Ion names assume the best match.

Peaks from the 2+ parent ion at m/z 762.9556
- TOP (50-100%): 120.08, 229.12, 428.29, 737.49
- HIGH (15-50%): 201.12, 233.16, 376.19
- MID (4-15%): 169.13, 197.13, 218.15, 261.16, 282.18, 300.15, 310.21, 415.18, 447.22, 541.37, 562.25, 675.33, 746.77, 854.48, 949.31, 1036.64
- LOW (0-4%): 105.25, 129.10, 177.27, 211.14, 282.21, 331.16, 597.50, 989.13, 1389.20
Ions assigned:
218.15 y2 +AK
428.29 y4 +PL
541.37 y5 +I
737.49 y7 +PV
1036.64 y10 +DAL
229.12 b2 +DI
376.19 b3 +F
675.33 b6 +IDA
129.10 y1-H2O
201.12 a2
169.13 internal-PV-CO
197.13 internal-PV
211.14 internal-LP
233.16 internal-IF-CO
261.16 internal-IF
282.18 internal-ALP
300.15 internal-IDA
310.21 internal-LPV
447.22 internal-FIDA
120.08 imm F
Leading candidate: DIFIDALPVIPLAK
Reliability: 0.99
Chemical formula: C74H121N15O19 | Calculated monoisotopic mass: 1523.8963 Da | Share of listed intensity explained: 90% | Bonds covered: 8 of 13 | Stretches of unproven order: D1-I2, D5-A6, P8-V9, P11-L12, A13-K14

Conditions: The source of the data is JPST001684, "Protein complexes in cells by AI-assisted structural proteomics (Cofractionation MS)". The origin of the sample is Bacillus subtilis subsp. subtilis str. 168. Experimental condition: strain: 168. Proteolysis: trypsin. Spectra were acquired on Q Exactive.